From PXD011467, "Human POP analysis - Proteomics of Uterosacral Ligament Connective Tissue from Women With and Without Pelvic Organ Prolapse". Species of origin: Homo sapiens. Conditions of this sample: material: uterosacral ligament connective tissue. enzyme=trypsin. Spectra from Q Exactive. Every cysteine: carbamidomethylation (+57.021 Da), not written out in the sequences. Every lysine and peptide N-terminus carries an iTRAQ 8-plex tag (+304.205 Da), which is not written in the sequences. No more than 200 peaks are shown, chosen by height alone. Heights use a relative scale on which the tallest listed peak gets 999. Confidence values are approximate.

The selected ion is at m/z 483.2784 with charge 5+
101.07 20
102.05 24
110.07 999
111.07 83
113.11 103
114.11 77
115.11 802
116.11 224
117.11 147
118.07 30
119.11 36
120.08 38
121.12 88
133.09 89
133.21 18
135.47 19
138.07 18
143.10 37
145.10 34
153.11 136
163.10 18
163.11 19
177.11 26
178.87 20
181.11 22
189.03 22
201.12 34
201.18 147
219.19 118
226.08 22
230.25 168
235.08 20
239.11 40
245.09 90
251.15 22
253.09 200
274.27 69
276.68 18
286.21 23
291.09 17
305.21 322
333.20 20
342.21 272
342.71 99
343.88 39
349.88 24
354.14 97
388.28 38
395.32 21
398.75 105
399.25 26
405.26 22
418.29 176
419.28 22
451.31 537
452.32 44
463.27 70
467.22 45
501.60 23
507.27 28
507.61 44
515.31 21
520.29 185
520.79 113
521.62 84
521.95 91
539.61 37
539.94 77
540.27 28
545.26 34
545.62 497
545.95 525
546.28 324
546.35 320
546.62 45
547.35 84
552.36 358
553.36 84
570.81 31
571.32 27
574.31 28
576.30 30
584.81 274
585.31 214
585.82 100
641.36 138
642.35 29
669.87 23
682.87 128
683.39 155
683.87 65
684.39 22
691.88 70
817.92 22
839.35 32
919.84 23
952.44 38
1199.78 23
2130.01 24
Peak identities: 451.31 is y1 +K; 552.36 is y2 +T; 276.68 is y2^2+; 418.29 is b1 +L; 546.35 is b2 +Q; 342.21 is b3^2+ +H; 398.75 is b4^2+ +L; 463.27 is b5^2+ +E; 520.29 is b6^2+ +N; 584.81 is b7^2+ +E; 641.36 is b8^2+ +L; 691.88 is b9^2+ +T; 507.27 is b10^3+ +H; 817.92 is b11^2+ +D; 545.62 is b11^3+; 333.20 is b3-H2O^2+; 576.30 is b7-NH3^2+; 682.87 is b9-H2O^2+; 239.11 is int(TH); 251.15 is int(HL); 253.09 is int(HD); 354.14 is int(THD); 467.22 is int(LTHD); 101.07 is Q immonium; 102.05 is E immonium; 110.07 is H immonium; 113.11 is tag reporter; 114.11 is tag reporter; 115.11 is tag reporter; 116.11 is tag reporter; 117.11 is tag reporter; 119.11 is tag reporter; 121.12 is tag reporter; 111.07 is H immonium isotope; 342.71 is b3^2+ isotope; 399.25 is b4^2+ isotope; 452.32 is y1 isotope; 507.61 is b10^3+ isotope; 520.79 is b6^2+ isotope; 545.95 is b11^3+ isotope; 546.28 is b11^3+ 2nd isotope; 546.62 is b11^3+ 3rd isotope; 553.36 is y2 isotope; 585.31 is b7^2+ isotope; 585.82 is b7^2+ 2nd isotope
Putative peptide: LQHLENELTHDIITK (0.99)
Modified residues: only the fixed ones
Formula: C93[13C]14H178N28[15N]2O32
Theoretical neutral mass: 2411.3634 Da
Mass error: -3.2 ppm
Intensity explained: 74%
Bond coverage: 13 of 14
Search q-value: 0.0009
Protein: Alpha-1-antitrypsin (SERPINA1, P01009)
Residues: 284-298
Taxon: Homo sapiens
Measured neutral mass: 2411.356 Da
Stretches of unproven order: none